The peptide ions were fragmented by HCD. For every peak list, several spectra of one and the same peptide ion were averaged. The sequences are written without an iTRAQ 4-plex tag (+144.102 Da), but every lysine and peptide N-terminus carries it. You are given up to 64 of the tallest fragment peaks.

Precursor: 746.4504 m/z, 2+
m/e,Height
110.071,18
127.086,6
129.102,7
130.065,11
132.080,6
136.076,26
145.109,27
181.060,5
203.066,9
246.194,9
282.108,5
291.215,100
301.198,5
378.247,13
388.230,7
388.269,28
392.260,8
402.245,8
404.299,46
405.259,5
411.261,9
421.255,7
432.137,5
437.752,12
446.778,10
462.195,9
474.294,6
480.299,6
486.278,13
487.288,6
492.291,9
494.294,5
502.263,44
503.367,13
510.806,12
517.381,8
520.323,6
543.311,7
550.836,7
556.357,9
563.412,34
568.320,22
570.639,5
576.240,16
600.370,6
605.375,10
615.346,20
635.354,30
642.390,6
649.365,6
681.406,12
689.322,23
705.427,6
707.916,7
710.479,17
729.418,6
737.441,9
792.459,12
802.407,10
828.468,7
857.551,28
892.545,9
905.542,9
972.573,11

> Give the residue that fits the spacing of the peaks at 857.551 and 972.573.
The spacing comes out at 115.022. That corresponds to aspartate (D), residue mass 115.027.

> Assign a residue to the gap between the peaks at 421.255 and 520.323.
The difference is 99.068, which corresponds to valine (V), residue mass 99.068.

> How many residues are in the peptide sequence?
Length: 8 residues.

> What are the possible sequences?
YIVDFFKK
Confidence: 99%
Lower-ranked matches: nothing close

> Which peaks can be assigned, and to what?
136.08 → imm. Y
145.11 → whole tag
291.22 → y1
421.26 → b2
520.32 → b3
563.41 → y2
635.35 → b4
710.48 → y3
737.44 → p-H2O(2+)
857.55 → y4
972.57 → y5

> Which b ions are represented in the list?
b2, b3 and b4.

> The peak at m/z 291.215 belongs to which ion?
You are looking at y1 at m/z 291.215, which corresponds to the last residue (K), charge 1+.

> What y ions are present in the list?
y1, y2, y3, y4 and y5.